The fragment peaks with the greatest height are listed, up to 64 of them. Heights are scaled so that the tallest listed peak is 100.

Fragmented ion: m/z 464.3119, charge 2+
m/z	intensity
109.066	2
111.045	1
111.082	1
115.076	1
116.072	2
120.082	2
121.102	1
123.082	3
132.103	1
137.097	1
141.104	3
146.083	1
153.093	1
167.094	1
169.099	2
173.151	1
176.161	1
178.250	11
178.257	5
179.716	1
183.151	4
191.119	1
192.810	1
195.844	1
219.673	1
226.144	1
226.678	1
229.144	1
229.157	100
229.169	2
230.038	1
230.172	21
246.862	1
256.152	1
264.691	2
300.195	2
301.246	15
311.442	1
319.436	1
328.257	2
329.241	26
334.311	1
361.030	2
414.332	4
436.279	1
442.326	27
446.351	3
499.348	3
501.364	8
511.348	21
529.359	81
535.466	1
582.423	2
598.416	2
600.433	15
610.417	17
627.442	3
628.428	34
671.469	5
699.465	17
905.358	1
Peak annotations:
y1+	132.103
int(AP-CO)	141.104
int(AP)	169.099
y2+	229.157
tag ion	230.172
y3+	300.195
a1+	301.246
b1+	329.241
a2+	414.332
b2+	442.326
a3+	501.364
b3-H2O+	511.348
b3+	529.359
a4+	600.433
b4-H2O+	610.417
b4+	628.428
a5+	671.469
b5+	699.465
Call: (tmt)-VLSVAPL
Assignment confidence: 0.98
Mods: a TMT 6/10/11-plex tag on the N-terminus
Precursor mass error: +9.6 ppm
From protein: Ribose-phosphate pyrophosphokinase (prs, B8FY56)
Species: Desulfitobacterium hafniense
Observed mass: 926.609 Da
Specificity: one end was not made by the enzyme

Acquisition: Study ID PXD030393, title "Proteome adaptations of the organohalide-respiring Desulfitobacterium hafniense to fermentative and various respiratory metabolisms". The sample originates from Desulfitobacterium hafniense DCB-2. The sample: strain: DCB-2; material: cells; extract: OFF-Gel peptide fraction; fraction: 04. Cleaved with trypsin. Spectra were recorded on Orbitrap Fusion Lumos using HCD fragmentation.